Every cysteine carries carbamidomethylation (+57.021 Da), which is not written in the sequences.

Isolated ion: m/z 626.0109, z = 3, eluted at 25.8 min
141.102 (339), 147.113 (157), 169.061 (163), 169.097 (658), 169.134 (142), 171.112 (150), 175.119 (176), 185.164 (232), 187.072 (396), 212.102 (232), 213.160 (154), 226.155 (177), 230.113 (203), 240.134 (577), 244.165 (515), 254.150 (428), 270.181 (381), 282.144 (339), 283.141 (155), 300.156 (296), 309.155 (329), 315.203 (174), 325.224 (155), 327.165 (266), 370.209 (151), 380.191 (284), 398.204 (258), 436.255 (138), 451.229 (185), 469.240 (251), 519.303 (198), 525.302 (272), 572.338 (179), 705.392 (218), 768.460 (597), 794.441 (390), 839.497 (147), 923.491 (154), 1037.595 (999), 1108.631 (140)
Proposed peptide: EGIAPAASAAPTAPVKEAPK, 99%
Chemical formula: C83H138N22O27
Mass error: +0.4 ppm
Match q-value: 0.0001
Protein's organism: Madurella mycetomatis
Observed mass: 1875.011 Da
Assignments: y1 = 147.113; b2-H2O = 169.061; b2 = 187.072; internal AAS-H2O = 212.102; y2-H2O = 226.155; internal AAS = 230.113; internal APA = 240.134; y2 = 244.165; b3-H2O = 282.144; b3 = 300.156; y3 = 315.203; internal PVK = 325.224; internal PAAS = 327.165; internal PAASA = 398.204; internal PAASAA = 469.240; y10²⁺ = 519.303; internal PVKEA = 525.302; y5 = 572.338; y7 = 768.460; y8 = 839.497; y10 = 1037.595; y11 = 1108.631

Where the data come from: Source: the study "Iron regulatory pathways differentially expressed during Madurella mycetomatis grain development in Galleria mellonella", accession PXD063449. Source species: Madurella mycetomatis. Mycelia grown 7 days in iron-deplete medium, ground in liquid nitrogen, SDS lysis, FASP tryptic digest; 250 ng peptides on Dionex RSLCnano with Q Exactive, 2 h 13 min gradient, Top15 DDA; Proteome Discoverer search. Recorded for this sample: strain: MM55; material: mycelia; treatment: iron limitation; time: 7 days; medium: iron-deplete yeast nitrogen base with glucose and glutamine, pH 6.5; extract: SDS lysate, FASP tryptic digest. Protein cleavage by trypsin. Spectra were acquired by HCD fragmentation; the instrument was Q Exactive.